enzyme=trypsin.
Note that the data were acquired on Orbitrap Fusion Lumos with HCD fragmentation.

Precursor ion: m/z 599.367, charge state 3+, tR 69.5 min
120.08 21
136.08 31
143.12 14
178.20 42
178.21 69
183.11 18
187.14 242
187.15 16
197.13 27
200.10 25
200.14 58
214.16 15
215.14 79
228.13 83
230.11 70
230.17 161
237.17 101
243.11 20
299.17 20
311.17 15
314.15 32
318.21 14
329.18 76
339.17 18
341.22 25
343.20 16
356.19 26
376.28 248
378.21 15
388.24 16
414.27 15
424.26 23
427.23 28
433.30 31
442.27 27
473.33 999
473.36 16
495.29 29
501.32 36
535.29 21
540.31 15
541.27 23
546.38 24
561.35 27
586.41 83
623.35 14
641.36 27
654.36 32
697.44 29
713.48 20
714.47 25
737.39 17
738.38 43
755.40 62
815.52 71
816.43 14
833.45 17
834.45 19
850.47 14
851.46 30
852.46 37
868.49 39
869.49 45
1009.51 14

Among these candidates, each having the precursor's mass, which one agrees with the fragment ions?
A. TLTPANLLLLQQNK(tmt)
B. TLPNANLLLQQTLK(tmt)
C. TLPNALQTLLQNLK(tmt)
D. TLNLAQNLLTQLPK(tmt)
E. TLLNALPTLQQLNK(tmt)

Best fit: D

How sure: confident
Marked peaks: y2 at 473.33, y1 at 376.28, a2 at 187.14, tag ion at 230.17, y2^2 at 237.17, LN internal at 228.13, y3 at 586.41, b2 at 215.14, b3 at 329.18, y5 at 815.52, TQ internal at 230.11, b7 at 755.40, LN-CO internal at 200.14, b7-NH3 at 738.38, b8 at 868.49, AQN internal at 314.15, b8-NH3 at 851.46, b5-H2O at 495.29, y4-NH3 at 697.44, NLAQ internal at 427.23, b4 at 442.27, b2-H2O at 197.13, b6 at 641.36, QNL internal at 356.19, y4 at 714.47, AQ internal at 200.10, LNL internal at 341.22, b4-H2O at 424.26, NLA internal at 299.17, QN internal at 243.11, b7-H2O at 737.39, LTQ internal at 343.20, b3-H2O at 311.17, a4 at 414.27, b6-H2O at 623.35, b8-H2O at 850.47